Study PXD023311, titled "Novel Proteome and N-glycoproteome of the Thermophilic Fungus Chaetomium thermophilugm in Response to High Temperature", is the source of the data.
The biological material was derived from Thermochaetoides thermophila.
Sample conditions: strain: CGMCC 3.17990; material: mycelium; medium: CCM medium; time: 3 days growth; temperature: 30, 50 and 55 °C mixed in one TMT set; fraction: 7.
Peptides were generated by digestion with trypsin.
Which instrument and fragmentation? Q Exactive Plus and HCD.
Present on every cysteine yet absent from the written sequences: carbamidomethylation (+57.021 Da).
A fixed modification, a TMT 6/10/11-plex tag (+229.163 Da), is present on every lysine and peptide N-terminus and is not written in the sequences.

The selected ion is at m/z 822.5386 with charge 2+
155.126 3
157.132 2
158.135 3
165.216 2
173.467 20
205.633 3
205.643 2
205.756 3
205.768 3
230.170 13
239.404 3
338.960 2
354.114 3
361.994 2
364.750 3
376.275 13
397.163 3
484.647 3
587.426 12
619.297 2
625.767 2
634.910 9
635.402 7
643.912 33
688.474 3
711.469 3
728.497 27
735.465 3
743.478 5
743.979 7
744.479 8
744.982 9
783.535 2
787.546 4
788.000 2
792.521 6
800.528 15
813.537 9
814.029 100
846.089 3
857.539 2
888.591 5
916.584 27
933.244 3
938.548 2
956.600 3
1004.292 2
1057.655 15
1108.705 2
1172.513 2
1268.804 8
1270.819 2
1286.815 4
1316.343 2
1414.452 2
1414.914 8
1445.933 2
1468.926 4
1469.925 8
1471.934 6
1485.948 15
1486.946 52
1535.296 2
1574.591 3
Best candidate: KTVEPVRK, 0.98
Calculated monoisotopic mass: 1643.0703 Da; Precursor error: -4.6 ppm; Matched intensity: 47%; Backbone bonds with an ion: 5 of 7; Protein match: Iron-sulfur cluster biogenesis chaperone, mitochondrial (CTHT_0033740, G0S5V3); Taxon: Chaetomium thermophilum; Measured neutral mass: 1643.063 Da
Assigned peaks:
155.126 3 none
157.132 2 none
158.135 3 none
165.216 2 none
173.467 20 none
205.633 3 none
205.643 2 none
205.756 3 none
205.768 3 none
230.170 13 cleaved tag
239.404 3 none
338.960 2 none
354.114 3 none
361.994 2 none
364.750 3 y4++
376.275 13 y1
397.163 3 none
484.647 3 none
587.426 12 b1
619.297 2 none
625.767 2 none
634.910 9 b7++
635.402 7 none
643.912 33 none
688.474 3 b2
711.469 3 y4-NH3
728.497 27 y4
735.465 3 none
743.478 5 none
743.979 7 none
744.479 8 none
744.982 9 none
783.535 2 none
787.546 4 b3
788.000 2 none
792.521 6 none
800.528 15 none
813.537 9 precursor-H2O++
814.029 100 precursor-NH3++
846.089 3 none
857.539 2 y5
888.591 5 a4
916.584 27 b4
933.244 3 none
938.548 2 none
956.600 3 y6
1004.292 2 none
1057.655 15 y7
1108.705 2 none
1172.513 2 none
1268.804 8 b7
1270.819 2 none
1286.815 4 none
1316.343 2 none
1414.452 2 none
1414.914 8 none
1445.933 2 none
1468.926 4 none
1469.925 8 none
1471.934 6 none
1485.948 15 none
1486.946 52 none
1535.296 2 none
1574.591 3 none